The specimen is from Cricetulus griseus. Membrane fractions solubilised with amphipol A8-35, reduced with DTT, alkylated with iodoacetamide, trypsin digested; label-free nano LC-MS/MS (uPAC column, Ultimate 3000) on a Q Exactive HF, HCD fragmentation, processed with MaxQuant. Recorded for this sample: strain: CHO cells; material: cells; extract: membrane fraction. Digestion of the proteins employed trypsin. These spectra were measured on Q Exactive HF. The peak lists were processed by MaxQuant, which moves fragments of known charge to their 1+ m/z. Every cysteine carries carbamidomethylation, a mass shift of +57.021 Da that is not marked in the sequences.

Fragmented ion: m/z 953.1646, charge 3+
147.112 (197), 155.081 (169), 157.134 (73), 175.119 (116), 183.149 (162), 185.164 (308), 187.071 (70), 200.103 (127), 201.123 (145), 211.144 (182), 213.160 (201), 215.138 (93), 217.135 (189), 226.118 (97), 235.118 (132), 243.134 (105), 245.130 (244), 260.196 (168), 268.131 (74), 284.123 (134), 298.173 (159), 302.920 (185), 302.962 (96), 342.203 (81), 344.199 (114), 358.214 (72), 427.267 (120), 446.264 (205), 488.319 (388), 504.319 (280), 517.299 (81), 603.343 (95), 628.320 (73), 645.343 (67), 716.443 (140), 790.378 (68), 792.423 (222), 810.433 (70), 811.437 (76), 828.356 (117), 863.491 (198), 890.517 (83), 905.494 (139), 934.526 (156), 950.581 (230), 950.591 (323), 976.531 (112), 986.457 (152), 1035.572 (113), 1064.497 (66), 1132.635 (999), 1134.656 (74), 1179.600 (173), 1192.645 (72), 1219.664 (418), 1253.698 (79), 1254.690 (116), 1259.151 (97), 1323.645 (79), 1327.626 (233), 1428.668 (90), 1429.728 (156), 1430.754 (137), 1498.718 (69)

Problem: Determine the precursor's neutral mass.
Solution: 2856.472 Da. Working: subtract the proton mass 1.00728 from the m/z, then multiply by 3.

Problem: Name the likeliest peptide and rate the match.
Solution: VLEASPGRPSSMDTPLSPTAFIDSILR
Chance of being right: 99%

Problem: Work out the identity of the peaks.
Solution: 175.119 y1 | 488.319 y4 | 603.343 y5 | 716.443 y6 | 863.491 y7 | 934.526 y8 | 1035.572 y9 | 1132.635 y10 | 1219.664 y11 | 1179.600 y22++ | 213.160 b2 | 342.203 b3 | 810.433 b8 | 1327.626 b13 | 1428.668 b14 | 792.423 b8-H2O | 976.531 b10-H2O | 185.164 a2 | 155.081 int PG | 183.149 int PL-CO | 201.123 int LS | 211.144 int PL | 215.138 int LE-CO | 243.134 int LE | 298.173 int PLS

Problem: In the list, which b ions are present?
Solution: b2, b3, b8, b13 and b14.

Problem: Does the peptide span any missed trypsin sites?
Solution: It has none.

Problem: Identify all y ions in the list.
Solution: y1, y4, y5, y6, y7, y8, y9, y10, y11 and y22.

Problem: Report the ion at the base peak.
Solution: m/z 1132.635: y10, the last 10 residues (PTAFIDSILR), charge 1+.